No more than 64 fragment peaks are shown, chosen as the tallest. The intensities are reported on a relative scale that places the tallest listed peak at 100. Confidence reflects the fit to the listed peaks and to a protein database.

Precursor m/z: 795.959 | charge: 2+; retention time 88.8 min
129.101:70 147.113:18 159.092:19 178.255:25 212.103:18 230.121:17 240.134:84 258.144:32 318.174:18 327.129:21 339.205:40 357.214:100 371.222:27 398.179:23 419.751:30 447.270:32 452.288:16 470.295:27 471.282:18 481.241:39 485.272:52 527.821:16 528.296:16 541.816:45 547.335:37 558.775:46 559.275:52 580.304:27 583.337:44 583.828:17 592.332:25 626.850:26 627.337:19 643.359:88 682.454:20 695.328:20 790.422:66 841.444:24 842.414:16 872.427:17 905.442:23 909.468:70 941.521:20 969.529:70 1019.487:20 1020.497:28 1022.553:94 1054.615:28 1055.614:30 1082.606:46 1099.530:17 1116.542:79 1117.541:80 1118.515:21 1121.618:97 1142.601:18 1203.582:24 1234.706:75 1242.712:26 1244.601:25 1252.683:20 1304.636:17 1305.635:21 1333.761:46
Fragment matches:
mz,ion
129.10,y(1)-18
147.11,y(1)
240.13,b(2)-18
258.14,b(2)
318.17,y(3)
339.21,b(3)-18
357.21,b(3)
452.29,b(4)-18
470.30,b(4)
481.24,y(4)
547.34,b(10)-17^2
580.30,y(5)
682.45,b(6)
695.33,y(6)
909.47,y(8)
1022.55,y(9)
1121.62,y(10)
1234.71,y(11)
1333.76,y(12)
Proposed sequence: EKVIVILTDVYGNK (high)
Modifications: none
Backbone bonds with an ion: 10 of 13
Measured neutral mass: 1589.903 Da

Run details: The sample: organism: Saccharomyces cerevisiae. Digest: trypsin. The data were collected using HCD fragmentation.